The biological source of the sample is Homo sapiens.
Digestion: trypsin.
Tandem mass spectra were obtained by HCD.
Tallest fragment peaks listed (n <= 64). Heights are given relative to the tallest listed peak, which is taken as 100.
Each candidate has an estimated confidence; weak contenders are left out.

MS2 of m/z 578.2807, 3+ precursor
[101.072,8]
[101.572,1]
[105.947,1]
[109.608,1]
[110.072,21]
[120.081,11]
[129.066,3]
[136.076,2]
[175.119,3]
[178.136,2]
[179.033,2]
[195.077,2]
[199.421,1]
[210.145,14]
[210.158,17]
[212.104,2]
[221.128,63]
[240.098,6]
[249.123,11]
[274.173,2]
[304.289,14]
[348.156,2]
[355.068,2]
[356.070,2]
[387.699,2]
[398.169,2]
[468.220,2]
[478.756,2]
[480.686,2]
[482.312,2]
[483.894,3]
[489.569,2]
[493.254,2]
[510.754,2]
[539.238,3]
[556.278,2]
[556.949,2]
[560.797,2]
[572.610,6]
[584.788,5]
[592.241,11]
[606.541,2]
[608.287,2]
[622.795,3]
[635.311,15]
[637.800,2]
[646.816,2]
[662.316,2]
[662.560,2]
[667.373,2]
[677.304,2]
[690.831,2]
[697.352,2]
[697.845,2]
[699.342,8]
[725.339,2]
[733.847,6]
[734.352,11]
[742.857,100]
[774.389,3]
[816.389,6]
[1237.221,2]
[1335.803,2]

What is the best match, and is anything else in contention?
TFSQTYYLTC[Carbamidomethyl]HRR - very high, 99%

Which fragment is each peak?
101.072,immonium Q
110.072,immonium H
120.081,immonium F
136.076,immonium Y
175.119,y1
221.128,a2
249.123,b2
584.788,y8(2+)
635.311,y9(2+)
690.831,y10-NH3(2+)
699.342,y10(2+)
733.847,y11-H2O(2+)
734.352,y11-H2O(2+)+i
742.857,y11(2+)
816.389,y12(2+)

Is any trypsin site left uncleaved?
1, located after R12.

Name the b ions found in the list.
b2.

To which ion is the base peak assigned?
m/z 742.857, ion y11(2+), the last 11 residues (SQTYYLTCHRR), charge 2+.